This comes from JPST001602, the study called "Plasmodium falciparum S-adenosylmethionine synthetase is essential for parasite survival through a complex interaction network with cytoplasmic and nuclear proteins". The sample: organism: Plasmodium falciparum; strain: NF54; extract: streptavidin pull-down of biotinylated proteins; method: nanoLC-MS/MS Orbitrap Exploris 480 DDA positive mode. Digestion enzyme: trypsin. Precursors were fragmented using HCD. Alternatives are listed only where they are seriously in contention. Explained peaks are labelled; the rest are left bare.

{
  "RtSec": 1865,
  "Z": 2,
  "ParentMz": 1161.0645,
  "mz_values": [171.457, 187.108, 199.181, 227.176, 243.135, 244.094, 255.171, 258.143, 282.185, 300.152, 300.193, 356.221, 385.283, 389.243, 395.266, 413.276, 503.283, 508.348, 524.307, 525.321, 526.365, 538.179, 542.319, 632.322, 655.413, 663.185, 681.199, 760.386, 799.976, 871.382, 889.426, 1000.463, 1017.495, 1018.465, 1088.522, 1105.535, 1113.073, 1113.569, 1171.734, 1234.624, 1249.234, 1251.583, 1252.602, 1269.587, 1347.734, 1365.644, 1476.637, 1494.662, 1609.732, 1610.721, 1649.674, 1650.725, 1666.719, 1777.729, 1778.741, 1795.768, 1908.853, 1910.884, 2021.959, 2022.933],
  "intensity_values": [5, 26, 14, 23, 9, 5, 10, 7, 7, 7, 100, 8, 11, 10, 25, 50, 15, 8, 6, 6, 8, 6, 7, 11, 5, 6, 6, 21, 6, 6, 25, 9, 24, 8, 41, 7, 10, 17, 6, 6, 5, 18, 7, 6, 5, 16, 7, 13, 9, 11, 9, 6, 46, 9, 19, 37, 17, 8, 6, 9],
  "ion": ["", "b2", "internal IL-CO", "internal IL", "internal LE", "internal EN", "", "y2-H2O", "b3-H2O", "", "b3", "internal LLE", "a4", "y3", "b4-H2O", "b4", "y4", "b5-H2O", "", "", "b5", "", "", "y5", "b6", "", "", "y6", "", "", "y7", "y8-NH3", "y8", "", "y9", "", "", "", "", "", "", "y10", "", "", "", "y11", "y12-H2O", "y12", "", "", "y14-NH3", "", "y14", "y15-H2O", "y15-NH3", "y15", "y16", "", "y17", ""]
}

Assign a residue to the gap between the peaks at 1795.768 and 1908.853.
Difference 113.085, in line with leucine or isoleucine (L/I) (residue mass 113.084).

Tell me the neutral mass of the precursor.
2320.114 Da. Working: subtract the proton mass 1.00728 from the m/z, then multiply by 2.

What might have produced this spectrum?
SVILLEGDENYAQEQENLEK
Certainty: 99%

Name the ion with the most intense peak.
What appears at m/z 300.193 is b3, namely the first 3 residues (SVI), charge 1+.

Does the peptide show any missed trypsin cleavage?
No, none.

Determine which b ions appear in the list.
b2, b3, b4, b5 and b6.

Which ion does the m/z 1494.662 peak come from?
The signal at m/z 1494.662 corresponds to y12, namely the last 12 residues (ENYAQEQENLEK), charge 1+.